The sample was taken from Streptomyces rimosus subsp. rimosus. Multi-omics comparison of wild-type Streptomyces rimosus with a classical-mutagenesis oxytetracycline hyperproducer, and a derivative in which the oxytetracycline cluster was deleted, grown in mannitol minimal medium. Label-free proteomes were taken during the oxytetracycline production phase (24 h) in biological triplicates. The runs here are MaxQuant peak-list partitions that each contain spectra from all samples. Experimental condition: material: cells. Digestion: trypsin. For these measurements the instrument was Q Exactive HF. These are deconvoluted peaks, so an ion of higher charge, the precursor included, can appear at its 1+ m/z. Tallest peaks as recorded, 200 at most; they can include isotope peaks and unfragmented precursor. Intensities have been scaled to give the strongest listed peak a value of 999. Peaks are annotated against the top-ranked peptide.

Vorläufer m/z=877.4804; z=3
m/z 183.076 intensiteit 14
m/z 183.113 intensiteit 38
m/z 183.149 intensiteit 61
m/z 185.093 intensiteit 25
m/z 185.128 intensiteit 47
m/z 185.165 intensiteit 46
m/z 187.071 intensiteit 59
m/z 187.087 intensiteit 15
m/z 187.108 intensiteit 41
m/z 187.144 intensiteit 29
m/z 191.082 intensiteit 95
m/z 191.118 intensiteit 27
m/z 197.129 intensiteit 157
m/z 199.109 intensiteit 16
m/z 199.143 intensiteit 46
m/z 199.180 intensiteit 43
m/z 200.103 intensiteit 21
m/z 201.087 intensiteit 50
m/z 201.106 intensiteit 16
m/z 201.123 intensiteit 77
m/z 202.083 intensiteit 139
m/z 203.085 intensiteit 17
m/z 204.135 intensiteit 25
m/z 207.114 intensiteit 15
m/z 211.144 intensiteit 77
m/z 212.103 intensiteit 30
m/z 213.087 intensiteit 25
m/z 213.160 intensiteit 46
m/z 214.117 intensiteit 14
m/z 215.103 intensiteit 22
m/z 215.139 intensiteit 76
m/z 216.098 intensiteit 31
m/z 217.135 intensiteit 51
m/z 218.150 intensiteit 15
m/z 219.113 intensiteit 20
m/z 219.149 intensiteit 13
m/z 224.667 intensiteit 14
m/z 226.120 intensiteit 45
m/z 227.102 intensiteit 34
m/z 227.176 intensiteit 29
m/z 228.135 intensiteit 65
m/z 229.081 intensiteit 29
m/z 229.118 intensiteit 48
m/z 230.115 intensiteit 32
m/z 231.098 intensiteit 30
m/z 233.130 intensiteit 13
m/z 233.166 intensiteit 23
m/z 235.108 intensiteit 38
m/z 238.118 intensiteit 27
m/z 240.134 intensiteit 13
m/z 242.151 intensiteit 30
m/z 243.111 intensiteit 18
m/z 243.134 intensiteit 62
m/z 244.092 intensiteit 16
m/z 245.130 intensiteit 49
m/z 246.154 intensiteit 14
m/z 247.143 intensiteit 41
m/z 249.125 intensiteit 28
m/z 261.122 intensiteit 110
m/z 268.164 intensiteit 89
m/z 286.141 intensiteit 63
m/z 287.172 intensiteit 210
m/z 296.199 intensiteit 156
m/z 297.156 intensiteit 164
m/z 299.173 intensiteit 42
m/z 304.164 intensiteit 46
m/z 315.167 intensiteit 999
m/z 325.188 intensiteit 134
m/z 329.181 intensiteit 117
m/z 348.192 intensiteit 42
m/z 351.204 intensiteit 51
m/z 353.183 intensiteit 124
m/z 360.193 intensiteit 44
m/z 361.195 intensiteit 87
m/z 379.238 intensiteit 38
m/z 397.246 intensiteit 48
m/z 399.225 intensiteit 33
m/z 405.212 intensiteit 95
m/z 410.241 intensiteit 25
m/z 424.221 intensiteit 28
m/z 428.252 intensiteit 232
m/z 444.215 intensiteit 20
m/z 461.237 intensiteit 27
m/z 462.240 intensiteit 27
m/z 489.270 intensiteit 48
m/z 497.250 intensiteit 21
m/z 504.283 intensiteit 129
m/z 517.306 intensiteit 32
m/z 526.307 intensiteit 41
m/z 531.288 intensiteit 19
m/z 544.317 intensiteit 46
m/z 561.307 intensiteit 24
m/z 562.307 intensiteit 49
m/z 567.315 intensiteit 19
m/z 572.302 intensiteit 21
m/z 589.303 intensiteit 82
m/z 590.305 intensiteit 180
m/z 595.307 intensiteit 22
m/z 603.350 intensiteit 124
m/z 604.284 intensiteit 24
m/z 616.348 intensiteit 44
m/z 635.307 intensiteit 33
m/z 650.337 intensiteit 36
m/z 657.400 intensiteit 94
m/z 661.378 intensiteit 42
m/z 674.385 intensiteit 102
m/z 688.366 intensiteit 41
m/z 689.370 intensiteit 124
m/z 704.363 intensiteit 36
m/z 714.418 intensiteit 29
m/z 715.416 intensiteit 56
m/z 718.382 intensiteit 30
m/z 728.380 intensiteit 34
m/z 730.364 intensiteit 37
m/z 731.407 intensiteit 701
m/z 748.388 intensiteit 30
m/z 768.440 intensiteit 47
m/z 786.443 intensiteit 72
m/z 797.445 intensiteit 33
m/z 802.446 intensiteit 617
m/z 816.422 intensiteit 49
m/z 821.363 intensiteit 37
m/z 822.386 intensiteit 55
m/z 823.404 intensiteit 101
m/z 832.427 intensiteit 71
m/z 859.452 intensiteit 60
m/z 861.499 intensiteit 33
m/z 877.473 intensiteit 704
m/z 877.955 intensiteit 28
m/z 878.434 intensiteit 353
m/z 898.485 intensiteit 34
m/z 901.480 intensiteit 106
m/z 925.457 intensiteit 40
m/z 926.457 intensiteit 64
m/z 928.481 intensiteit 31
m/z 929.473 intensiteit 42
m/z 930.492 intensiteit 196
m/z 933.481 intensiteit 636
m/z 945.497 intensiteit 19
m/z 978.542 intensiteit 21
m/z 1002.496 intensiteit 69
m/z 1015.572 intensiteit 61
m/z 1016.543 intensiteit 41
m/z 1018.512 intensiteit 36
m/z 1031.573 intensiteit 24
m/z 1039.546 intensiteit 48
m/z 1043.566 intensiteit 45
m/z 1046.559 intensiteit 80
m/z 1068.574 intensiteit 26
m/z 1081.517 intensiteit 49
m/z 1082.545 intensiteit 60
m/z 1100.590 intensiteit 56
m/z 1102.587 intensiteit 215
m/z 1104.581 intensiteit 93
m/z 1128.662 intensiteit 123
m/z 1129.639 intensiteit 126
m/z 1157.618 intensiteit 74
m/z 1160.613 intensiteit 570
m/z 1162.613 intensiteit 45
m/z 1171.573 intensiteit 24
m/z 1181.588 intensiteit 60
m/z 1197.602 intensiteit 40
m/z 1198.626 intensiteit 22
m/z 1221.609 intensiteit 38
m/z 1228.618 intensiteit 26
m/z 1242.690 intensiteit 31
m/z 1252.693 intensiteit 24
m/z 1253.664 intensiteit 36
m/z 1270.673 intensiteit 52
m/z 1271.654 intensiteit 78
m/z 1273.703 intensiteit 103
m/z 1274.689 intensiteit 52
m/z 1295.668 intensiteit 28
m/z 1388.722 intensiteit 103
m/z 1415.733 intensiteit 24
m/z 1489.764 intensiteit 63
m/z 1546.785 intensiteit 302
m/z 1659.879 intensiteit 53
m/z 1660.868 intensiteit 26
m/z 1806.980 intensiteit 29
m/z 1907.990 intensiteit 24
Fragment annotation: 183.113 [internal SL-H2O], 183.149 [internal IP-CO], 197.129 [internal PV], 199.143 [internal VV], 199.180 [internal LI-CO], 200.103 [internal AGA], 201.123 [internal SL], 202.083 [b2+], 203.085 [internal MA], 211.144 [internal IP], 213.087 [internal TE-H2O], 227.176 [internal LI], 228.135 [internal IGG], 229.118 [internal DI], 231.098 [internal TE], 249.125 [internal TF], 286.141 [internal DIG], 287.172 [a3+], 296.199 [internal PVV], 297.156 [b3-H2O+], 299.173 [internal AGAV], 304.164 [y2+], 315.167 [b3+], 329.181 [y6-NH3++], 348.192 [internal VTF], 397.246 [internal PVVT], 405.212 [y3+], 410.241 [b4-H2O+], 428.252 [b4+], 504.283 [y4+], 544.317 [internal PVVTF], 572.302 [y12-NH3++], 603.350 [y5+], 657.400 [internal PVVTFL], 674.385 [y6+], 731.407 [y7+], 802.446 [y8+], 933.481 [y9+], 945.497 [y19-H2O++], 1046.559 [y10+], 1160.613 [y12+], 1273.703 [y13+], 1388.722 [y14+], 1489.764 [y15+], 1546.785 [y16+], 1659.879 [y17+], 1907.990 [y19+]
Peptide matches:
1. NSLIPVVTFLGTDIGGLMAGAVVTER: 99%
Elemental formula: C117H196N30O36S | Monoisotopic mass: 2629.4149 Da | Precursor error: +1.7 ppm | Backbone bonds with an ion: 19 of 25 | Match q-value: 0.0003 | Source protein: Dipeptide transport system permease protein DppB (dppB5, A0ABY3YZD7) | Neutral mass: 2629.419 Da | Residues whose order the peaks leave open: N1-S2, P5-V7, T8-F9, E25-R26